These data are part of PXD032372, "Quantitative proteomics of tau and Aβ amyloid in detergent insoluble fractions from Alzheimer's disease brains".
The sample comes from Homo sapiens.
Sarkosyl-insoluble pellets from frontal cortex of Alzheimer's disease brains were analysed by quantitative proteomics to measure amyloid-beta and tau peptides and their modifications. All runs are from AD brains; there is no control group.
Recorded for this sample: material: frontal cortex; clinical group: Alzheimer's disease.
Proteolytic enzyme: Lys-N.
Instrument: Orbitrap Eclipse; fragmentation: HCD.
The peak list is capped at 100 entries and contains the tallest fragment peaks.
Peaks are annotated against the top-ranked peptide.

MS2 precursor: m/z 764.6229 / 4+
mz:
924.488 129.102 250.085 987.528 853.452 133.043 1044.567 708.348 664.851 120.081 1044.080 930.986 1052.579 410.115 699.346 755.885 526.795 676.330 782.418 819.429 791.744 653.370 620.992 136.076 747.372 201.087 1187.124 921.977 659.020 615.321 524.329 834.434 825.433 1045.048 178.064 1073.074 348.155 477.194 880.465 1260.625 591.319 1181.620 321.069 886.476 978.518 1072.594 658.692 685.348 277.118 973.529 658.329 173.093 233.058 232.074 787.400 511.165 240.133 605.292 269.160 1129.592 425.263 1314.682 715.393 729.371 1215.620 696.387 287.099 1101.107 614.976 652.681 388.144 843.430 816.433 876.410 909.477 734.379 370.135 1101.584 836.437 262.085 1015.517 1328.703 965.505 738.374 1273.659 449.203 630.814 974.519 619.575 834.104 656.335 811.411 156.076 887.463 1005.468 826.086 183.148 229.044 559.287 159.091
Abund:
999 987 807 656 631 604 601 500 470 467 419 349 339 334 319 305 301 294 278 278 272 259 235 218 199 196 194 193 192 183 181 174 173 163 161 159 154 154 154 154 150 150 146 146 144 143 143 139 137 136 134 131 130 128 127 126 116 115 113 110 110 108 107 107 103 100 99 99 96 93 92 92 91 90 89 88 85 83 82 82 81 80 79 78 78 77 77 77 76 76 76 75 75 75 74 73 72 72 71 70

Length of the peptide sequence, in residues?
The peptide has 29 residues.

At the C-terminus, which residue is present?
Residue: alanine (A).

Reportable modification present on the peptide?
Yes. The peptide carries the following: carbamidomethylation on C15, carbamidomethylation on C27 and carbamidomethylation on C28.

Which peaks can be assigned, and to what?
250.085 -> y2, 987.528 -> b18^2, 133.043 -> imm C(cam), 1044.080 -> b19^2, 930.986 -> b17^2, 410.115 -> y3, 791.744 -> b23^3, 620.992 -> b17^3, 1187.124 -> b23^2, 921.977 -> b17-18^2, 659.020 -> b18^3 M+1, 825.433 -> b24^3, 880.465 -> b16^2, 886.476 -> b8, 978.518 -> b18-18^2, 1072.594 -> b20^2, 658.692 -> b18^3, 232.074 -> y2-18, 787.400 -> b7, 511.165 -> y4, 1129.592 -> b22^2, 1314.682 -> b26-18^2, 715.393 -> b13^2, 696.387 -> b19^3, 287.099 -> internal-GGGD, 1101.107 -> b21^2, 1273.659 -> b12, 559.287 -> b5

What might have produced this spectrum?
KALMDEVVKATSRGC(+57.02)ITIIGGGDTATC(+57.02)C(+57.02)A
Reliability: 99%

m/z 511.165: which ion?
At m/z 511.165: y4, corresponding to the last 4 residues (TCCA), charge 1+.

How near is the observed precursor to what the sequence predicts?
The mass error is +0.6 ppm, as the calculated m/z is 764.6224.